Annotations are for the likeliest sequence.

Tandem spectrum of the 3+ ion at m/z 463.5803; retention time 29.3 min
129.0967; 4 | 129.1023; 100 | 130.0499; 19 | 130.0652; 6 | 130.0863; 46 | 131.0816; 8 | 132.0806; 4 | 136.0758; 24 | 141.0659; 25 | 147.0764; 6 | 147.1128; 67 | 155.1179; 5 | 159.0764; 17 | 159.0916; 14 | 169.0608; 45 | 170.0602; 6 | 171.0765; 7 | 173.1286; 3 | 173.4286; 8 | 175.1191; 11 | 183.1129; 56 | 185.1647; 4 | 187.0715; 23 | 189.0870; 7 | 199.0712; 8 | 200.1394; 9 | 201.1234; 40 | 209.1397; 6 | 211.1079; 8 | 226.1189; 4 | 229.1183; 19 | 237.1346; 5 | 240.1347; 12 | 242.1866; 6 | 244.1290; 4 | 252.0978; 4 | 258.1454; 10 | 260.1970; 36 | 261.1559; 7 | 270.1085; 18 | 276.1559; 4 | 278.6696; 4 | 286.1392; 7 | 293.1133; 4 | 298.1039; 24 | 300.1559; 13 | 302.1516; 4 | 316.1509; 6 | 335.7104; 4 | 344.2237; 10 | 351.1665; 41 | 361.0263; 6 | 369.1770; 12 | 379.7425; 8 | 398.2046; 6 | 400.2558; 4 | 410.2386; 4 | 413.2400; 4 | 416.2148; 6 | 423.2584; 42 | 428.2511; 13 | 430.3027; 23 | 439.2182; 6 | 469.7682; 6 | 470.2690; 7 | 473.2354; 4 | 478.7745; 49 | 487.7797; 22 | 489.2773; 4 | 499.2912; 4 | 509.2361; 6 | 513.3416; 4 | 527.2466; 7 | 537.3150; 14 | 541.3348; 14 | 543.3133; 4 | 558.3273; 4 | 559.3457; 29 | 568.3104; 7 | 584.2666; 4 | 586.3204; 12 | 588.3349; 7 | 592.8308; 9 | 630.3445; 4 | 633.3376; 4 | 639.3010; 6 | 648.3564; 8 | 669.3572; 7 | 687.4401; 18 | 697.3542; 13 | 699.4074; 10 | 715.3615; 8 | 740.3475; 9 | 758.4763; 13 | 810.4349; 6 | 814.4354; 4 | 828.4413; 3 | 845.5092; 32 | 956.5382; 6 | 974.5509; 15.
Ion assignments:
y1 +K 147.11
y2 +L 260.20
y4 +GI 430.30
y5 +E 559.35
y6 +K 687.44
y6²⁺ 344.22
y7 +A 758.48
y7²⁺ 379.74
y8 +S 845.51
y8²⁺ 423.26
y9 +E 974.55
y9²⁺ 487.78
y10²⁺ +V 537.32
y12²⁺ +GE 630.34
b2 +EG 187.07
y1-H2O 129.10
y1-NH3 130.09
y2-H2O 242.19
y5-H2O 541.33
y6-NH3²⁺ 335.71
y9-H2O 956.54
y9-H2O²⁺ 478.77
y11-H2O²⁺ 592.83
b2-H2O 169.06
b3-H2O 298.10
a2 159.08
internal AK 200.14
internal EV-CO 201.12
internal EV-H2O 211.11
internal EV 229.12
internal KE-H2O 240.13
internal KE 258.15
internal GEV 286.14
internal EGI 300.16
internal VES 316.15
internal EGIL 413.24
internal ESAK 416.21
internal KEGI 428.25
Matches:
#1 EGEVESAKEGILK: very high
Mods: none
Elemental formula: C59H101N15O23
Calculated mass: 1387.7195 Da
Share of listed intensity explained: 61%
Bonds covered: 11 of 12
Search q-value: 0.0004
From protein: Bet v I/Major latex protein domain-containing protein (BVRB_7g165090, A0A0J8C0U2)
Organism: Beta vulgaris
Observed mass: 1387.719 Da
Order not fixed by the main ion series: G10-I11

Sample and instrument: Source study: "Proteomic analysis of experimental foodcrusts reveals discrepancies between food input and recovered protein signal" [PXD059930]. Foodcrust extracted in 6 M GuHCl, reduced/alkylated (TCEP/CAA), SP3 bead clean-up, trypsin digestion, C18 ZipTip desalting; nanoLC C18 on Orbitrap Fusion, positive mode DDA top12, HCD. The peptides come from proteins digested with trypsin. For these measurements the instrument was Orbitrap Fusion and fragmentation was done by HCD.